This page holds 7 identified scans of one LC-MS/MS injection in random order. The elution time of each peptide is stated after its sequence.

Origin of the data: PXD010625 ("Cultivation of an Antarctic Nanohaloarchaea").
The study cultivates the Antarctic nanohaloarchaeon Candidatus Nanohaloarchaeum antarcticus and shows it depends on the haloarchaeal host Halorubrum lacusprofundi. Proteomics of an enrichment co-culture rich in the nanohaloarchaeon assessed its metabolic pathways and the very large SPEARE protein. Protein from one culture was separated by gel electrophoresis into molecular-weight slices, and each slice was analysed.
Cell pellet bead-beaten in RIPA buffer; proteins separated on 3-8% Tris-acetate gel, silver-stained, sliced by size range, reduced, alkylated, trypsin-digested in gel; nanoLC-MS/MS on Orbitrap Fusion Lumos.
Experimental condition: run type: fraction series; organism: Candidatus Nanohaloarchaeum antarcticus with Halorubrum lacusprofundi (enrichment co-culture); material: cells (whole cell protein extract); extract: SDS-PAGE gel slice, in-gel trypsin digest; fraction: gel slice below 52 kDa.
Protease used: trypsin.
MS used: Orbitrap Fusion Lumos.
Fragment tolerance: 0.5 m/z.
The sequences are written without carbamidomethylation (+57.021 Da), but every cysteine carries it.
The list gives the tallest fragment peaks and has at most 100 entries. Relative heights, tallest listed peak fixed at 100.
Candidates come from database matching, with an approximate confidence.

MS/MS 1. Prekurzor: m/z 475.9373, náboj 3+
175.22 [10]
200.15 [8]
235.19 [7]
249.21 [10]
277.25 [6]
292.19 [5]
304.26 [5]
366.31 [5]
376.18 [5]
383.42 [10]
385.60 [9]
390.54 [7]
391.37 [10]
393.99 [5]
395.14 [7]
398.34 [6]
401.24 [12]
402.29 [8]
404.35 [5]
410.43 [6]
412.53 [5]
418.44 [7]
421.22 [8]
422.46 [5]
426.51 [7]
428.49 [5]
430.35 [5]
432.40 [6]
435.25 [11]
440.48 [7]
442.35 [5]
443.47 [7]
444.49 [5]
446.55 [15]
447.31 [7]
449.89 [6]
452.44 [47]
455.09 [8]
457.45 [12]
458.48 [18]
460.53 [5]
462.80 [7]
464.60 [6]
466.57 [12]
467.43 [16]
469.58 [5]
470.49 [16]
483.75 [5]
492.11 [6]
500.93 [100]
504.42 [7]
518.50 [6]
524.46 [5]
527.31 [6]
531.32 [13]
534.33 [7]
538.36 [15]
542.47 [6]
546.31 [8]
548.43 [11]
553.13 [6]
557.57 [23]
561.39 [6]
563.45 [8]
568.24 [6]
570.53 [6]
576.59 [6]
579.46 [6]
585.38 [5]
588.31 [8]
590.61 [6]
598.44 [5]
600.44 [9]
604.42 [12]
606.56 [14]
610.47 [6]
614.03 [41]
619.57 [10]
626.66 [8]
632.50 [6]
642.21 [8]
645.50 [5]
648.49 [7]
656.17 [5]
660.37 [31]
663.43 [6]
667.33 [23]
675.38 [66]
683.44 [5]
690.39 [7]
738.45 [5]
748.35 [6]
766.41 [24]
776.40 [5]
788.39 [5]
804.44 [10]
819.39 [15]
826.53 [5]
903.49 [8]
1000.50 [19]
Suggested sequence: AKLLPHVEHPER [almost certain]
Interpreted peaks:
500.93  y(8)++
452.44  y(7)++
614.03  y(10)++
660.37  b(6)
766.41  y(6)
557.57  y(9)++
667.33  y(5)
1000.50  y(8)
538.36  y(4)
401.24  y(3)
548.43  y(9)-H2O++
175.22  y(1)
903.49  y(7)
200.15  b(2)
304.26  y(2)
Recorded at 22.5 min

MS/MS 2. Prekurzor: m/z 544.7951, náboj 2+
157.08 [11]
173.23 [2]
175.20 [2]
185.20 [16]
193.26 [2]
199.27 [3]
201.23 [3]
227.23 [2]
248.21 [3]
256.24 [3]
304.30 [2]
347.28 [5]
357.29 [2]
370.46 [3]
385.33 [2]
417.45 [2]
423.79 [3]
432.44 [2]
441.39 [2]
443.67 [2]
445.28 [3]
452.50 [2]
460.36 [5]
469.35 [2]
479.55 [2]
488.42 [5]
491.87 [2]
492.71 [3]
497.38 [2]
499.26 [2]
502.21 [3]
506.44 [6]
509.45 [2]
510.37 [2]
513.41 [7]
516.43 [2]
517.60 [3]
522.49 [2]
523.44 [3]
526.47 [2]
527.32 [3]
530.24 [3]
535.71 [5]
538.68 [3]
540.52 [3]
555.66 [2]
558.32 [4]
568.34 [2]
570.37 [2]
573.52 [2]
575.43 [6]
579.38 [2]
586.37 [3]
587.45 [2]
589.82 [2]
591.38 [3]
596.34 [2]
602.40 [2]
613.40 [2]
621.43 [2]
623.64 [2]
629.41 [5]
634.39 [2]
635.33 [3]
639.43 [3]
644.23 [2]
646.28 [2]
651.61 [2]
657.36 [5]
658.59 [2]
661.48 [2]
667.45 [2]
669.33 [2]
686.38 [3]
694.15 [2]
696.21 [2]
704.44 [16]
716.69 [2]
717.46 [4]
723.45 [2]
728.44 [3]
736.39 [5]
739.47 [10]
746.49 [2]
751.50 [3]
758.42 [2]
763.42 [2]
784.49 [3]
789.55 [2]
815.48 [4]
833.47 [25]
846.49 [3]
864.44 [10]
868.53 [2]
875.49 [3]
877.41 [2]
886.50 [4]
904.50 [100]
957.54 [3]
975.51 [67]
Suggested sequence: IAAEEDIVTK [almost certain]
Interpreted peaks:
904.50  y(8)
975.51  y(9)
833.47  y(7)
185.20  b(2)
704.44  y(6)
157.08  a(2)
575.43  y(5)
347.28  y(3)
629.41  b(6)
460.36  y(4)
558.32  y(5)-NH3
815.48  y(7)-H2O
886.50  y(8)-H2O
256.24  b(3)
248.21  y(2)
686.38  y(6)-H2O
957.54  y(9)-H2O
Recorded at 26.0 min

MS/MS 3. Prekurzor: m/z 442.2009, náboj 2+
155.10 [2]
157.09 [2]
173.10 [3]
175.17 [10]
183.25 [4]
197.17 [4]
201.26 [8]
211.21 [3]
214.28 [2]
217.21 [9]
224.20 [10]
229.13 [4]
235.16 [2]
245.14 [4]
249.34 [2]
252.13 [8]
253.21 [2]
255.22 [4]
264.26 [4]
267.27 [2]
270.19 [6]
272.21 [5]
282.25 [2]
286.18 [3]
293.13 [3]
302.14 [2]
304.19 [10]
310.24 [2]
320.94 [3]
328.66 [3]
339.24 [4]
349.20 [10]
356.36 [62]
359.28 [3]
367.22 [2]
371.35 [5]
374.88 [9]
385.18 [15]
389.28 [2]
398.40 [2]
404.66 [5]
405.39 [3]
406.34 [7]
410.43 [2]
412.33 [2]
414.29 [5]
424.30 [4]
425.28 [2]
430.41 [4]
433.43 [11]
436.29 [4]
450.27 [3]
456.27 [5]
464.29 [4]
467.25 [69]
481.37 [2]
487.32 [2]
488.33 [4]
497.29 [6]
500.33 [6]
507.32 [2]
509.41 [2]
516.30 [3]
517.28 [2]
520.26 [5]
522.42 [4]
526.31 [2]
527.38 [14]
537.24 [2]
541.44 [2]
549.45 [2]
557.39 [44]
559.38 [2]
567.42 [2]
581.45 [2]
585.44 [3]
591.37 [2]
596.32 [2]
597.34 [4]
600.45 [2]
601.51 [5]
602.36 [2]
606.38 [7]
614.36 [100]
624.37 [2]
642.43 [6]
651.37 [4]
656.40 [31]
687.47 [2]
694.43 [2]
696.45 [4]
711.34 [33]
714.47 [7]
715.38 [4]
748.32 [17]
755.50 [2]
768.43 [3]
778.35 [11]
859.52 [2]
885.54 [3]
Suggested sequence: DGPFYER [almost certain]
Interpreted peaks:
614.36  y(4)
467.25  y(3)
356.36  y(5)++
711.34  y(5)
385.18  y(6)++
433.43  parent-H2O++
304.19  y(2)
175.17  y(1)
252.13  b(3)-H2O
270.19  b(3)
597.34  y(4)-NH3
768.43  y(6)
173.10  b(2)
286.18  y(2)-H2O
450.27  y(3)-NH3
155.10  b(2)-H2O
596.32  y(4)-H2O
Recorded at 26.7 min

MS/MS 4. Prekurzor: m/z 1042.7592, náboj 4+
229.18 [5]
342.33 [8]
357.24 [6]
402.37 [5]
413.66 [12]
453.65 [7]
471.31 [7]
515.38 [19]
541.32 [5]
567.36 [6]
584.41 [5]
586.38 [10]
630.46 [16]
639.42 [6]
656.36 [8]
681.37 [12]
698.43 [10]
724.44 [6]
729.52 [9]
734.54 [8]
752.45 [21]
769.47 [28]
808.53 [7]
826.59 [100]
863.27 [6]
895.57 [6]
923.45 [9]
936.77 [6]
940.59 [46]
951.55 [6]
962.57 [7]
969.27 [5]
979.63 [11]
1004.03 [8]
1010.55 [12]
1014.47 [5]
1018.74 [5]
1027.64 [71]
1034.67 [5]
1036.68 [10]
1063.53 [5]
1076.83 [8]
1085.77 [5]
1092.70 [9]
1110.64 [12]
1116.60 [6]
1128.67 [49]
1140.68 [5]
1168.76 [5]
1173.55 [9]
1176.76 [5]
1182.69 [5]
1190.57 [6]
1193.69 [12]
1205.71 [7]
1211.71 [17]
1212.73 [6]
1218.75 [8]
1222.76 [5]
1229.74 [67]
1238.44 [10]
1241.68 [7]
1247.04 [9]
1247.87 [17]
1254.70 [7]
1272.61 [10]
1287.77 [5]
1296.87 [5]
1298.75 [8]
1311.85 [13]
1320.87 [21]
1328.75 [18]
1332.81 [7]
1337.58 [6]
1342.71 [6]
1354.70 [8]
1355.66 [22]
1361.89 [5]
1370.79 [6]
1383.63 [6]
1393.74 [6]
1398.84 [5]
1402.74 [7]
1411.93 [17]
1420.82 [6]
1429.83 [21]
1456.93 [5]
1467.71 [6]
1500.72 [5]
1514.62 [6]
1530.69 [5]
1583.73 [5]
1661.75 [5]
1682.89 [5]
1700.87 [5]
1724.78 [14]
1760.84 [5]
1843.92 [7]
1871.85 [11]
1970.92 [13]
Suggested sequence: IDLAGNNAPIMEDIGSSLAEHNDDFVTVTTSNPVDLLNR [almost certain]
Interpreted peaks:
826.59  y(7)
1027.64  y(9)
1229.74  y(11)
1128.67  y(10)
940.59  y(8)
769.47  b(8)
1429.83  y(13)
1320.87  b(25)++
752.45  b(8)-NH3
515.38  y(4)
1328.75  y(12)
1411.93  b(27)-H2O++ or y(13)-H2O
1211.71  y(11)-H2O or a(12)
630.46  y(5)
1311.85  b(25)-H2O++ or y(12)-NH3
1970.92  y(37)++
681.37  b(7)-NH3
1010.55  y(18)++ or y(9)-NH3
1110.64  b(11)
979.63  b(10)
1238.44  b(24)-H2O++ or b(24)-NH3++
698.43  b(7)
729.52  y(6)
1092.70  b(11)-H2O
1354.70  b(13)
342.33  b(3)
962.57  b(10)-NH3
808.53  y(7)-H2O
1467.71  b(14)
567.36  b(6)-NH3
1420.82  b(27)++
1398.84  y(26)-H2O++
584.41  b(6)
402.37  y(3)
229.18  b(2)
Recorded at 41.9 min

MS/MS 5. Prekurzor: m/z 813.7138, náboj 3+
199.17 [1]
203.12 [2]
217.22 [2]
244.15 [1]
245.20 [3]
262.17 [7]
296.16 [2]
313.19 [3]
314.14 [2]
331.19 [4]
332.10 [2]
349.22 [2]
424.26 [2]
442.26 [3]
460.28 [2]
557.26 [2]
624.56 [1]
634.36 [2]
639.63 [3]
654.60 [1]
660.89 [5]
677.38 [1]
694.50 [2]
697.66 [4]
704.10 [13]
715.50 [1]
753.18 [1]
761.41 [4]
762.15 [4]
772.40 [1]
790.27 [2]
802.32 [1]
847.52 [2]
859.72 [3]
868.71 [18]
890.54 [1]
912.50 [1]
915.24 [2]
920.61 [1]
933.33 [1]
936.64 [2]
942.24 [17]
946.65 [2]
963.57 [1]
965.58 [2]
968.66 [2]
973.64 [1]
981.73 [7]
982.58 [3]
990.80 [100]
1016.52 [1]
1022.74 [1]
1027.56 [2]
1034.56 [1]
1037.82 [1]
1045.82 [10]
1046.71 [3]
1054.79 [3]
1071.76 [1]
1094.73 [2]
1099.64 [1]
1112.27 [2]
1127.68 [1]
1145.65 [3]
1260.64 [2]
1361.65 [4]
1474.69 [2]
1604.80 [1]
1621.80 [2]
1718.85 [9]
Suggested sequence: [+42.0106]-SSDQPFITDESQVVTETRDSR [almost certain]
Interpreted peaks:
990.80  y(17)++
868.71  y(15)++
942.24  y(16)++
704.10  y(12)++ or b(6)
1045.82  y(18)-H2O++ or y(18)-NH3++
1718.85  y(15)-NH3
262.17  y(2)
660.89  y(17)+++
761.41  y(13)++
1054.79  y(18)++
639.63  y(11)++
442.26  b(4)-H2O
245.20  y(2)-NH3
1112.27  y(19)++
Recorded at 32.9 min

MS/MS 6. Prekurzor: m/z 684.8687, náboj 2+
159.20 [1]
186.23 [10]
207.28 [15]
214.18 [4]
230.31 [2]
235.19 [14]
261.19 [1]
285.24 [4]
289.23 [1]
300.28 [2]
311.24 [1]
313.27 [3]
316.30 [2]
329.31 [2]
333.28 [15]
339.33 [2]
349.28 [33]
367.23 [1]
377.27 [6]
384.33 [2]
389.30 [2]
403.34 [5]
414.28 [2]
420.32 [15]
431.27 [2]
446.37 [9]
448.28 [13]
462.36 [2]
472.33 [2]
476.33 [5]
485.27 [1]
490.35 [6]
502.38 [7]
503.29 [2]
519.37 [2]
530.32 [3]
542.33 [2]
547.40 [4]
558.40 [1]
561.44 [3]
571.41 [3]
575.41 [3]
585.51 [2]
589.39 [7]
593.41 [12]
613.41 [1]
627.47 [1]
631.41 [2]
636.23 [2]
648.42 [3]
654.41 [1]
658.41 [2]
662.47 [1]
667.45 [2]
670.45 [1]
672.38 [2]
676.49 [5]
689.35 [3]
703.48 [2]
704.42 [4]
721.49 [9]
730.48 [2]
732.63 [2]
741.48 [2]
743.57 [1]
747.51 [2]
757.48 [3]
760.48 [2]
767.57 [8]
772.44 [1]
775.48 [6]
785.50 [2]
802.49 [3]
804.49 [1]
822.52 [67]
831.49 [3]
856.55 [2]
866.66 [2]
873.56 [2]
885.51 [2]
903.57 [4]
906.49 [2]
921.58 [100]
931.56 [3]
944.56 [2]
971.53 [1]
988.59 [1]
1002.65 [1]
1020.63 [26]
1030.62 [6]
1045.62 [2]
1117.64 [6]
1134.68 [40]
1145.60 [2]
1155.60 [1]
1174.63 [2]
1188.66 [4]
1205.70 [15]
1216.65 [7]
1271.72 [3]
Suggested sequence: YANVVTQFLWK [almost certain]
Interpreted peaks:
921.58  y(7)
822.52  y(6)
1134.68  y(9)
349.28  b(3)
1020.63  y(8)
207.28  a(2)
1205.70  y(10)
333.28  y(2)
420.32  a(4)
235.19  b(2)
448.28  b(4)
593.41  y(4)
721.49  y(5)
446.37  y(3)
1117.64  y(9)-NH3
903.57  y(7)-H2O
704.42  y(5)-NH3
547.40  b(5)
1188.66  y(10)-NH3
530.32  b(5)-NH3
648.42  b(6)
575.41  y(4)-H2O
631.41  b(6)-NH3
703.48  y(5)-H2O
906.49  b(8)-NH3
Recorded at 38.9 min

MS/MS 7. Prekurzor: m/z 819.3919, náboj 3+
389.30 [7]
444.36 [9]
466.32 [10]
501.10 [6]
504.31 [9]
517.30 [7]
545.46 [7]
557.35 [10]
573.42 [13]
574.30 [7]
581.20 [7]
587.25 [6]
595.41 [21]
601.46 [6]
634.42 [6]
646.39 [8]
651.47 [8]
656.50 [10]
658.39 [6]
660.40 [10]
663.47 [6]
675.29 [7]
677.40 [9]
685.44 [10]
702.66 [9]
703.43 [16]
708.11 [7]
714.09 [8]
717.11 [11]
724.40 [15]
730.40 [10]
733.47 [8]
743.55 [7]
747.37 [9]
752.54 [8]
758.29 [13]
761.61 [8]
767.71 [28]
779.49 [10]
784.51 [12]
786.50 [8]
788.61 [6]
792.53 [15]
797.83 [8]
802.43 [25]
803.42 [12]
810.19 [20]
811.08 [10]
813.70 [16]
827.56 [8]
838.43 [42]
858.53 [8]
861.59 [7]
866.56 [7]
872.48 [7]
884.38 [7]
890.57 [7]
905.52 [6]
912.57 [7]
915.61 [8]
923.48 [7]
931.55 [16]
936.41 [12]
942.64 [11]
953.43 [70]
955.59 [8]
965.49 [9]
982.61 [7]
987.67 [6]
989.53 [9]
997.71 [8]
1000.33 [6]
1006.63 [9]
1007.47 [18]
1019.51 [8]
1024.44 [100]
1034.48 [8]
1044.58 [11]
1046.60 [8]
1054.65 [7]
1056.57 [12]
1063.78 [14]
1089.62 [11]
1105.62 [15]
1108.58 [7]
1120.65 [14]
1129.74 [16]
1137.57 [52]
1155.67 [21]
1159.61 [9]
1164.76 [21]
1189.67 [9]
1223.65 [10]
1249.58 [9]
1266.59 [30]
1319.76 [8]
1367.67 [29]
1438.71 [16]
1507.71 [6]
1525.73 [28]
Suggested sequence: KAMLETEKSATELADNEEYQR [almost certain]
Interpreted peaks:
1024.44  y(8)
953.43  y(7)
1137.57  y(9)
838.43  y(6)
1266.59  y(10)
1367.67  y(11)
1525.73  y(13)
1164.76  y(20)++
595.41  y(4)
810.19  b(15)++
931.55  b(8) or b(17)++
813.70  parent-H2O+++
1438.71  y(12)
724.40  y(5)
1063.78  y(18)++
573.42  b(5)
936.41  y(7)-NH3
1089.62  b(10)
717.11  b(13)++
942.64  y(16)++
660.40  b(12)++
466.32  y(3)
656.50  b(6)-H2O
1249.58  y(10)-NH3
444.36  b(4)
646.39  a(6)
651.47  b(12)-H2O++
752.54  b(14)++
1319.76  b(12)
827.56  y(14)++
743.55  b(14)-H2O++
1054.65  y(18)-H2O++
1507.71  y(13)-H2O
Recorded at 26.6 min